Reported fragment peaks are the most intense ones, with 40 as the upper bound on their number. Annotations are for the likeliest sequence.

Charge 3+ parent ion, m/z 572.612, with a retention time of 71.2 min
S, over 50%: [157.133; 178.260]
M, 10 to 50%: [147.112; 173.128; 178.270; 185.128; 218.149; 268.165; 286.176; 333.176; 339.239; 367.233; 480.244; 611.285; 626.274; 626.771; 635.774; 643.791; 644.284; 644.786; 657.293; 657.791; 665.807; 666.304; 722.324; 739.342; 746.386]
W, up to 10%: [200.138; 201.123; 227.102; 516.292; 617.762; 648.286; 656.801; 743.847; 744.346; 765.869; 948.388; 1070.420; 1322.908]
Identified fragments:
ion	m/z
y1	147.112
a2	157.133
b2	185.128
y2-H2O	200.138
y2-NH3	201.123
y2	218.149
b3-H2O	268.165
b3	286.176
y3	333.176
b4-H2O	367.233
y4	480.244
y5	611.285
y11-H2O++	657.293
y11-H2O++ iso1	657.791
y6	739.342
Matches:
#1 ALTVPELTQQMFDAK with an aluminium ion in place of three protons (+23.958 Da) (unlocalised) (0.90)
Neutral mass: 1714.814 Da

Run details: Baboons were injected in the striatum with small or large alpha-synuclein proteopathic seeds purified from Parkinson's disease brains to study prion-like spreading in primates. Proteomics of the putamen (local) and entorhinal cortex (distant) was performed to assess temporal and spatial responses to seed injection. Sample details: organism: Papio (baboon). Protease: trypsin. Measured on Orbitrap Fusion Lumos (HCD).